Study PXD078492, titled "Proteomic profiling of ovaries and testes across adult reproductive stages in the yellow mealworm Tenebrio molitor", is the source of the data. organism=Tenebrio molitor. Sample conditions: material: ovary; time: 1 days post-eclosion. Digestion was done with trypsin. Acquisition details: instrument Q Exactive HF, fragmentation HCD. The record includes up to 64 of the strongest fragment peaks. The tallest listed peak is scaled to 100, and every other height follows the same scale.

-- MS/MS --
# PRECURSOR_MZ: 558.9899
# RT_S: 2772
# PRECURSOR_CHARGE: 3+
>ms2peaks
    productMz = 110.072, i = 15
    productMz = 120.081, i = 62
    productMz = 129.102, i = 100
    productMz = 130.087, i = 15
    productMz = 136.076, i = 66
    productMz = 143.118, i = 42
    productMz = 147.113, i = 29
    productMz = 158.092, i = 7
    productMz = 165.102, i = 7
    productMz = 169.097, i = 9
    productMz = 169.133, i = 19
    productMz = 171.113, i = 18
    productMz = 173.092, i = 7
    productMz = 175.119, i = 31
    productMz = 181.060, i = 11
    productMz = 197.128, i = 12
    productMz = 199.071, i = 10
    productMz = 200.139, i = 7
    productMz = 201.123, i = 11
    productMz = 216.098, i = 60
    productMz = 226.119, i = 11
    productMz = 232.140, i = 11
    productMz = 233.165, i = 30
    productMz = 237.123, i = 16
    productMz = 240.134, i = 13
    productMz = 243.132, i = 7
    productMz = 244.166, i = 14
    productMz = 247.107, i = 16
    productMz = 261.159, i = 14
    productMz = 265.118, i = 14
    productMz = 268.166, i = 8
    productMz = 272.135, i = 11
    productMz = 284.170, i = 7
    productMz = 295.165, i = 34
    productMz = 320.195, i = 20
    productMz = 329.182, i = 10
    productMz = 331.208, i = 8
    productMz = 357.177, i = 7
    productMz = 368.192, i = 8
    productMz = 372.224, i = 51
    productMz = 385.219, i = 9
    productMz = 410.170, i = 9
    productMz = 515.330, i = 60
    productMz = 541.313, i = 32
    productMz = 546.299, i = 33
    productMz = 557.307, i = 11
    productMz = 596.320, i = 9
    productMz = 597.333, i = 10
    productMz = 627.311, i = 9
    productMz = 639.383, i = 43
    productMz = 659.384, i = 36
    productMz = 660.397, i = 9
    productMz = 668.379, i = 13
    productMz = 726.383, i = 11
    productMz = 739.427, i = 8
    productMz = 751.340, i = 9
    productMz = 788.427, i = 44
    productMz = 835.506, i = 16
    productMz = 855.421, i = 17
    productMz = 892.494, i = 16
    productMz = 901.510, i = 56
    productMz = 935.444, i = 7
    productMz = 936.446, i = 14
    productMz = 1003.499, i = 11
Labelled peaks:
  147.113 y1+
  372.224 y4+
  639.383 y7+
  320.195 y7++
  835.506 y9+
  173.092 b2+
  597.333 b7+
  668.379 b8+
  129.102 y1-H2O+
  130.087 y1-NH3+
  200.139 y2-H2O+
  201.123 y2-NH3+
Proposed sequence: TAKPGAAAATPVPAVPGAK
Confidence: good
Calculated mass: 1673.9465 Da; Backbone bonds with an ion: 7 of 18; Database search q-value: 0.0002; Species: Tenebrio molitor; Neutral mass: 1673.948 Da